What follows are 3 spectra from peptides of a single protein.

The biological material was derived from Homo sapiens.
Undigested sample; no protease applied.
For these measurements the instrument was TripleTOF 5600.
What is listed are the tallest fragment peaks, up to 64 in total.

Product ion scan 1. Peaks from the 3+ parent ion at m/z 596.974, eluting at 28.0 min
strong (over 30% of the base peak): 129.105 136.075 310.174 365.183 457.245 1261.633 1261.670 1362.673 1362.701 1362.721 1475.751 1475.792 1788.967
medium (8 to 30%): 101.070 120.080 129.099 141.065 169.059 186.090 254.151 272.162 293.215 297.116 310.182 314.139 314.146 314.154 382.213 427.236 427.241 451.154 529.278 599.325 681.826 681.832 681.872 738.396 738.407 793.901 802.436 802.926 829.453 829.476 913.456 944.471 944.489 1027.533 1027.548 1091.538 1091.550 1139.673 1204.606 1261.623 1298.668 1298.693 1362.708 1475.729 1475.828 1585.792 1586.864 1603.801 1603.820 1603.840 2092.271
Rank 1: ANQLTGLM(+15.99)DMKIFYK
Est. probability: 98%
Other contenders: n/a
Labelled peaks:
ion	m/z
Imm-Q	101.070
Imm-F	120.080
y(1)-H2O	129.105
Imm-Y	136.075
b(2)-NH3	169.059
b(2)	186.090
int. LTG-H2O	254.151
int. LTG	272.162
b(3)-NH3	297.116
y(2)	310.174
b(3)	314.146
b(4)	427.236
y(3)	457.245
y(11)++	681.832
y(12)++	738.396
y(13)-NH3++	793.901
y(13)++	802.436
y(13)++ 13C	802.926
y(6)	829.453
y(7)	944.489
y(8)-CH4SO	1027.533
y(8)	1091.538
y(9)	1204.606
y(10)	1261.633
y(11)-CH4SO	1298.693
y(11)	1362.673
y(12)	1475.751
y(13)-H2O	1585.792
y(13)	1603.820

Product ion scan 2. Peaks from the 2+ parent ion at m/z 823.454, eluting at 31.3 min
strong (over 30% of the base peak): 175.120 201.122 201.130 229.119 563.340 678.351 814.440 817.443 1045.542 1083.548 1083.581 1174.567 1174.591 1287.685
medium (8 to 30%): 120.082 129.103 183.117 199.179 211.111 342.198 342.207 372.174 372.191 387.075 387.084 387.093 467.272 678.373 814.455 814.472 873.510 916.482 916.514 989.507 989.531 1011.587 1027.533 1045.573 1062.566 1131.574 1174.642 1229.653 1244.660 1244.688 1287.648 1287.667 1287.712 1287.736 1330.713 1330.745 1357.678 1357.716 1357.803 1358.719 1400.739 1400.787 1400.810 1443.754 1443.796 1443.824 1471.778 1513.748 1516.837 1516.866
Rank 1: EVILEEVRDFQLR
Est. probability: 99%
Other contenders: n/a
Labelled peaks:
ion	m/z
Imm-F	120.082
y(1)	175.120
a(2)	201.122
b(2)-H2O	211.111
b(2)	229.119
b(3)	342.198
int. LEE	372.174
y(7)++	467.272
y(4)	563.340
y(5)	678.351
p-H2O++	814.440
y(6)-NH3	817.443
y(7)-NH3	916.514
y(8)-NH3	1045.542
y(8)	1062.566
b(9)	1083.581
y(9)-NH3	1174.591
y(10)-NH3	1287.667
a(11)	1330.713
b(11)	1358.719
y(11)-NH3	1400.739
a(12)	1443.796
b(12)	1471.778
y(12)	1516.837

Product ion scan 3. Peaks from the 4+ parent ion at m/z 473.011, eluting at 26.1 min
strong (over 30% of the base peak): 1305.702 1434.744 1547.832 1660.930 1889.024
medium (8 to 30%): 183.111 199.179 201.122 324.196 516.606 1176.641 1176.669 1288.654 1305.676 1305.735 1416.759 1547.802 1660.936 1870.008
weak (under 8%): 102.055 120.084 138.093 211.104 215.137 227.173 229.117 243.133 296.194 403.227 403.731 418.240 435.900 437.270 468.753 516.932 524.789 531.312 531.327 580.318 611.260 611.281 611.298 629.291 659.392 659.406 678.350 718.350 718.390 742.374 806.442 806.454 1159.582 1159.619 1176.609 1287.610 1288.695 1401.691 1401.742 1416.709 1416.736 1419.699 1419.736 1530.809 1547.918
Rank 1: EVILEEVRDFQLRDK
Est. probability: 99%
Other contenders: n/a
Labelled peaks:
ion	m/z
a(1)	102.055
int. IL-CO	199.179
a(2)	201.122
b(2)-H2O	211.104
int. LE-CO	215.137
int. IL	227.173
b(2)	229.117
int. LE	243.133
b(3)-H2O	324.196
y(6)++	403.731
y(3)	418.240
y(10)+++	435.900
b(4)-H2O	437.270
p-NH3++++	468.753
y(12)+++	516.606
y(12)+++ 13C	516.932
y(4)	531.327
y(9)-NH3++	580.318
y(5)	659.392
y(6)	806.454
y(9)-NH3	1159.619
y(9)	1176.641
y(10)-NH3	1288.654
y(10)	1305.702
y(11)-H2O	1416.736
y(11)	1434.744
y(12)-NH3	1530.809
y(12)	1547.832
y(13)	1660.930
p	1889.024

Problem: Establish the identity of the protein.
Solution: Sortilin-related receptor (SORL1, Q92673).